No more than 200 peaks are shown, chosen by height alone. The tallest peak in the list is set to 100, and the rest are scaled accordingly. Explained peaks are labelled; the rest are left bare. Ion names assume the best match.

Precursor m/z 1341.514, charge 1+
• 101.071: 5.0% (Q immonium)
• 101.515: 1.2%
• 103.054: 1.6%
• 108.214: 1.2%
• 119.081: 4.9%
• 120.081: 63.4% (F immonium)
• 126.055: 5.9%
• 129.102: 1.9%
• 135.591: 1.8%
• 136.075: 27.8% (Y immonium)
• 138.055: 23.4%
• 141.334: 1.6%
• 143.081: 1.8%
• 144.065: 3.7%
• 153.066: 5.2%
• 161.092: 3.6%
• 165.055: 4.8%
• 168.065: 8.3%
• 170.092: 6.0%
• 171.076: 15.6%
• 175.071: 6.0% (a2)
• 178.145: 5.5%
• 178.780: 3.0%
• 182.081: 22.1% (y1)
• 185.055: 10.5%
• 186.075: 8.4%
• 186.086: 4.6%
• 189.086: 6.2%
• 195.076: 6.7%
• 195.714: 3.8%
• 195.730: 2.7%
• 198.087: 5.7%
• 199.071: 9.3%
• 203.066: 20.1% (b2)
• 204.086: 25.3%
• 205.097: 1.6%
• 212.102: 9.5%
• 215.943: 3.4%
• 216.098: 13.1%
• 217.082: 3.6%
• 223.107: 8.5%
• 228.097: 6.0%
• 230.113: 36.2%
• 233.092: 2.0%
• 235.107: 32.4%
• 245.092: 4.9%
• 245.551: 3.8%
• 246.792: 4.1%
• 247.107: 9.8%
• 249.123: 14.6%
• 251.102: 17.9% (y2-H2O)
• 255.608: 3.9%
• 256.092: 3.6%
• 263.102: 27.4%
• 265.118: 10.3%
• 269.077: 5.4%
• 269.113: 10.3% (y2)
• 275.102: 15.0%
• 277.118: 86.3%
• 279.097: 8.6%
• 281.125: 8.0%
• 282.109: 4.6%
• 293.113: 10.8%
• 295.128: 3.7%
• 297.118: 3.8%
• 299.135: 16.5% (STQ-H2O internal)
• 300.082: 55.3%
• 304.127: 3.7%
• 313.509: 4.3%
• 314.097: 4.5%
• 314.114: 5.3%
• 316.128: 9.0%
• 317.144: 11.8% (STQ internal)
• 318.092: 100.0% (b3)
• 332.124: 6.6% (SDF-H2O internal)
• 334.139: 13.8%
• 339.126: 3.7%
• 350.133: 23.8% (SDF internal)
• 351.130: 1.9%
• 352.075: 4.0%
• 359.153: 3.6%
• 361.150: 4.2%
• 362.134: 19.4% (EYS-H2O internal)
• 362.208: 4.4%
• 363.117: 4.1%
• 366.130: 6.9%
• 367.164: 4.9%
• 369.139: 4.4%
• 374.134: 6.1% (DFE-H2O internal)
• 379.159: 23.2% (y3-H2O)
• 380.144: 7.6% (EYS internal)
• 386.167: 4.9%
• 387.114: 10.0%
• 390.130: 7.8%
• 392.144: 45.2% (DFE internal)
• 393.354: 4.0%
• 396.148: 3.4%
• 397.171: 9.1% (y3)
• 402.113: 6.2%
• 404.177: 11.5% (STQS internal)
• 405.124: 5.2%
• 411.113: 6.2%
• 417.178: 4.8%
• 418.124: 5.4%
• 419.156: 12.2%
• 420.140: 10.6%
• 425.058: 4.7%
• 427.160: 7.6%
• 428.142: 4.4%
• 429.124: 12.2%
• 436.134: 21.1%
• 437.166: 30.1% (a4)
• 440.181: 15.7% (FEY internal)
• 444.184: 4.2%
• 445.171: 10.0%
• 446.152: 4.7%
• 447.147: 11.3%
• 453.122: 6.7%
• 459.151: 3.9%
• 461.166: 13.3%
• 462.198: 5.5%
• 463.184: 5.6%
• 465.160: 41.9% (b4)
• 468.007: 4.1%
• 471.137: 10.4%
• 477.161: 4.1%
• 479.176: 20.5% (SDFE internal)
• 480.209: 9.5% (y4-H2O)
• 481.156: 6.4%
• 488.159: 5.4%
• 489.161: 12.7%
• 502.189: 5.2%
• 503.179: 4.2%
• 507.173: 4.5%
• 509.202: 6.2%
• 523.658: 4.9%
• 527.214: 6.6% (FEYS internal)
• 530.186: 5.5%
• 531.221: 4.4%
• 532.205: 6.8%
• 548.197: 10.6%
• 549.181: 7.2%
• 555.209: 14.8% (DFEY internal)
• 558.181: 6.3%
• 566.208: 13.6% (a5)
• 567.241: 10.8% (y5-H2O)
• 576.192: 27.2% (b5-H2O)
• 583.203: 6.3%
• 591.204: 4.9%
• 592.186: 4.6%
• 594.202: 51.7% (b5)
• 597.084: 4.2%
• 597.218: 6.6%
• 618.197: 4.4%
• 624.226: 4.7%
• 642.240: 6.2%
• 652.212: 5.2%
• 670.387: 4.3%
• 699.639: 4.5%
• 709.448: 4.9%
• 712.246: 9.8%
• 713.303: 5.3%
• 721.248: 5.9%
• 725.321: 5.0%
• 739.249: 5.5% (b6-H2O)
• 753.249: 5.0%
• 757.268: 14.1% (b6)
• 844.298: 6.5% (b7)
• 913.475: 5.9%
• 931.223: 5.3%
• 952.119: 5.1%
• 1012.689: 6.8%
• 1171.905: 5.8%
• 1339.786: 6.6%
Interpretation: DSDFEYSTQSY
Reliability: almost certain, 99%
Elemental formula: C58H76N12O25
Backbone bonds with an ion: 9 of 10
From protein: Elongator complex protein 3 (ELP3, Q9H9T3)
Organism: Homo sapiens

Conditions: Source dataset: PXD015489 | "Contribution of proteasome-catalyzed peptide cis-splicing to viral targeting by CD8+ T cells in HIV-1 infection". organism=Homo sapiens. Conditions of this sample: strain: C8166; material: T cell line cells; treatment: uninfected; extract: HLA class I-bound peptides (W6/32 immunoprecipitation). No protease digestion was performed before the peptides were measured. The mass spectrometer used for acquisition was Orbitrap Fusion Lumos.